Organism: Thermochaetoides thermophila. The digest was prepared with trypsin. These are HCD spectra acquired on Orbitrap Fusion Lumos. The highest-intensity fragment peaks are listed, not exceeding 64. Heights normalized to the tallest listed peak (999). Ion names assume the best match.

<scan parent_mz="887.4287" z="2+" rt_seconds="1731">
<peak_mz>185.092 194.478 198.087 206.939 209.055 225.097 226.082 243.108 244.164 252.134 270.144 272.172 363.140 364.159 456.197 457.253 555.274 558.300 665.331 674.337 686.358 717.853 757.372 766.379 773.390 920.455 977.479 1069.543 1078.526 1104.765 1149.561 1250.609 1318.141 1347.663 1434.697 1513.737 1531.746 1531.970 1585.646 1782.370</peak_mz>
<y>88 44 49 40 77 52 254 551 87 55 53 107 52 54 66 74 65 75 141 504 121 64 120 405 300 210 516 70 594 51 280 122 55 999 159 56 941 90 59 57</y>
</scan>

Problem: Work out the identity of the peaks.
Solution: 272.172 -> y(2) +PR, 457.253 -> y(4) +AN, 558.300 -> y(5) +T, 686.358 -> y(7) +GA, 773.390 -> y(8) +S, 920.455 -> y(9) +F, 977.479 -> y(10) +G, 1078.526 -> y(11) +T, 1149.561 -> y(12) +A, 1250.609 -> y(13) +T, 1347.663 -> y(14) +P, 674.337 -> y(14)++, 1434.697 -> y(15) +S, 717.853 -> y(15)++, 1531.746 -> y(16) +P, 766.379 -> y(16)++, 243.108 -> b(2) +NQ, 665.331 -> y(14)-H2O++, 1513.737 -> y(16)-H2O, 757.372 -> y(16)-H2O++, 225.097 -> b(2)-H2O, 226.082 -> b(2)-NH3, 185.092 -> int(PS), 252.134 -> int(PTA-H2O), 270.144 -> int(PTA), 555.274 -> int(PSPTAT)

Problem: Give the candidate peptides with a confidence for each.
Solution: NQPSPTATGFSGATANPR [almost certain, 99%]